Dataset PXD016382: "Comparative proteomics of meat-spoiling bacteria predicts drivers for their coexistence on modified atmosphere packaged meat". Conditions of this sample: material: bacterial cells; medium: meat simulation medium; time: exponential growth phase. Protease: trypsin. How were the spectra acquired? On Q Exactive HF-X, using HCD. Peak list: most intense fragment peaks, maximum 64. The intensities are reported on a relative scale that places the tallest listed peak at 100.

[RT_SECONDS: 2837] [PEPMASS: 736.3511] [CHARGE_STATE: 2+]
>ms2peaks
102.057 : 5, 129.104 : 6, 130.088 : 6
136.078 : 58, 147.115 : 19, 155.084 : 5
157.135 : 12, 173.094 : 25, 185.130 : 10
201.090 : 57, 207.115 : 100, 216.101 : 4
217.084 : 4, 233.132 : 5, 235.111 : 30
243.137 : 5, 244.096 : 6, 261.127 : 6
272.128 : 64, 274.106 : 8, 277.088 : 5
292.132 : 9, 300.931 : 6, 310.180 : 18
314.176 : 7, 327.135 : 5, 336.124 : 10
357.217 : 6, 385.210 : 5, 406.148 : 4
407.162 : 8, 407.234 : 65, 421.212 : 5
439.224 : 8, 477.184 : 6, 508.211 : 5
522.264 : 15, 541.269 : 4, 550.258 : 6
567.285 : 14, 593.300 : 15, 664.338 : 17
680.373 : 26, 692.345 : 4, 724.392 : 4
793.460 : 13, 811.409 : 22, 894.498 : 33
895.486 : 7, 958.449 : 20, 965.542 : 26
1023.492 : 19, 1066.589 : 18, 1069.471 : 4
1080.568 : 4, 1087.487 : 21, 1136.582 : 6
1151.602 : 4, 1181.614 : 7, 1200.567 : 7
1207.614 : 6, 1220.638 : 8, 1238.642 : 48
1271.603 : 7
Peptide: AEALEM[Oxidation]FAADPYK [99%]
Modifications: oxidation on M6 | Chemical formula: C66H98N14O22S | Mass error: +11.9 ppm | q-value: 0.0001
Labelled peaks:
407.234: y3
272.128: b3
136.078: Y immonium
201.090: b2
173.094: a2
811.409: y7
1087.487: y9
958.449: y8
1023.492: y9-CH4SO
147.115: y1
310.180: y2
664.338: y6
522.264: y4
593.300: y5
157.135: AL-CO internal
185.130: AL internal
314.176: EAL internal
1200.567: y10
1271.603: y11
1136.582: y10-CH4SO
261.127: PY internal
357.217: a4
130.088: y1-NH3
129.104: y1-H2O
1207.614: y11-CH4SO
385.210: b4
102.057: E immonium
233.132: PY-CO internal
277.088: EM[Oxidation] internal
243.137: LE internal
1069.471: y9-H2O